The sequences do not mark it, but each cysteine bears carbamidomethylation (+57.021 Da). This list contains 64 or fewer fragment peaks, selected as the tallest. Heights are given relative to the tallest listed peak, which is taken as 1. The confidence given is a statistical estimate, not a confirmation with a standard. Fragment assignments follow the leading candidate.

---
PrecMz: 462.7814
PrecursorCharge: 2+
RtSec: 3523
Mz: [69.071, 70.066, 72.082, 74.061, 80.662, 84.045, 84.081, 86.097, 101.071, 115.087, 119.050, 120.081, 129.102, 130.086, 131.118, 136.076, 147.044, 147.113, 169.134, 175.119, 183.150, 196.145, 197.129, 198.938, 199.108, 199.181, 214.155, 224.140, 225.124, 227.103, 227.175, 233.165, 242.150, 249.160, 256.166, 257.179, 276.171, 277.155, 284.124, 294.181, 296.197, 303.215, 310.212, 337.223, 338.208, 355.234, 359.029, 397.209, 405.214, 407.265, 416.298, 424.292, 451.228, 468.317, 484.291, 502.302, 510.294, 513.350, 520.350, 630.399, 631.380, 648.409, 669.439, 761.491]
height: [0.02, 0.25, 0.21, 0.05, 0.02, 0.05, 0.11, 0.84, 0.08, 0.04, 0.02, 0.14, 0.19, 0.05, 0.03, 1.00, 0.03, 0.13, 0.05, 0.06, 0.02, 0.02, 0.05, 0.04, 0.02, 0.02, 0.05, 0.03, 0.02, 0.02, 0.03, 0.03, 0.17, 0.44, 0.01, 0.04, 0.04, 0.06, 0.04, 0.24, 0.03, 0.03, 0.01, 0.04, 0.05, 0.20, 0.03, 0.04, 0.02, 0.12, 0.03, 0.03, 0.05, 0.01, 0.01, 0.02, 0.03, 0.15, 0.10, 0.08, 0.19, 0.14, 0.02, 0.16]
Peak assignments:
147.113  y1
294.181  y2
407.265  y3
520.350  y4
648.409  y5
761.491  y6
277.155  b2
405.214  b3
631.380  b5
129.102  y1-H2O
130.086  y1-NH3
276.171  y2-H2O
249.160  a2
199.181  int LL-CO
214.155  int LQ-CO
227.175  int LL
242.150  int LQ
355.234  int LQL
468.317  int LQLL
502.302  int QLLF
84.045  imm(Q-NH3)
84.081  imm(K-NH3)
86.097  imm(L/I)
101.071  imm(Q)
120.081  imm(F)
136.076  imm(Y)
Ranking:
1. YLQLLFK [0.99]
PTMs: none; Molecular formula: C47H73N9O10; Matched intensity: 73%; Measured neutral mass: 923.548 Da

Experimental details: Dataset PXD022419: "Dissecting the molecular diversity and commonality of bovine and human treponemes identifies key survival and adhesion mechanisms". The sample: organism: Treponema phagedenis; material: cell pellet. The digesting enzyme was trypsin. Instrument | Q Exactive.